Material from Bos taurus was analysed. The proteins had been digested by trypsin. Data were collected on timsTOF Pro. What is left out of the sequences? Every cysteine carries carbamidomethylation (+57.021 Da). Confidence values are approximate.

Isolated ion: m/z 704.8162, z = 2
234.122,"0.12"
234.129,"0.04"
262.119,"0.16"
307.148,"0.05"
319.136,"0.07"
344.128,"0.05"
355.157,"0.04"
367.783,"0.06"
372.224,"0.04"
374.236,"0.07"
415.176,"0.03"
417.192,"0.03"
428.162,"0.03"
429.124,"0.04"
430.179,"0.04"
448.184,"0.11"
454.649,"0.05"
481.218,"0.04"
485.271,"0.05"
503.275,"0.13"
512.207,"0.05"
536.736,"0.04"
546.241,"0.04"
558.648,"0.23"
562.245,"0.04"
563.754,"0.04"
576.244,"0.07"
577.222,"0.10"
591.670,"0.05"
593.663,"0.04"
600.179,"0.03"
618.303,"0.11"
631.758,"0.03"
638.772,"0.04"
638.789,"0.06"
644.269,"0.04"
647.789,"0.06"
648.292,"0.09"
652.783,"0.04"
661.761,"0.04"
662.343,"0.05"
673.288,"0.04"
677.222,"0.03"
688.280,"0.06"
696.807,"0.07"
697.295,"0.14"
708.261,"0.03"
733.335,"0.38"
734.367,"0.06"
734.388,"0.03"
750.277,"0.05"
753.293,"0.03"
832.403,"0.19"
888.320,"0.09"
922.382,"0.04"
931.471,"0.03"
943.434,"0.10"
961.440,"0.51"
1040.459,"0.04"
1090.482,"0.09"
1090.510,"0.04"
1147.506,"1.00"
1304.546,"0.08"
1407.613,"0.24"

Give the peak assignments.
y3 = 374.236, y4 = 503.275, y5 = 618.303, y6 = 733.335, y7 = 832.403, y8 = 961.440, y8^2+ = 481.218, y9 = 1090.482, y10 = 1147.506, y11^2+ = 647.789, b2 = 262.119, b3 = 319.136, b4 = 448.184, b5 = 577.222, y4-18 = 485.271, y8-18 = 943.434, y9-18^2+ = 536.736, y11-18^2+ = 638.789, b4-18 = 430.179, b8-18 = 888.320, a2 = 234.122, int(GEEV) = 415.176, y11^2+ M+1 = 648.292

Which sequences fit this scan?
NFGEEVDDENLK
Match probability: 0.99

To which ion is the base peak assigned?
That peak, m/z 1147.506, is y10: the last 10 residues (GEEVDDENLK), charge 1+.

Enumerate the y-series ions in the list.
y3, y4, y5, y6, y7, y8, y9, y10 and y11.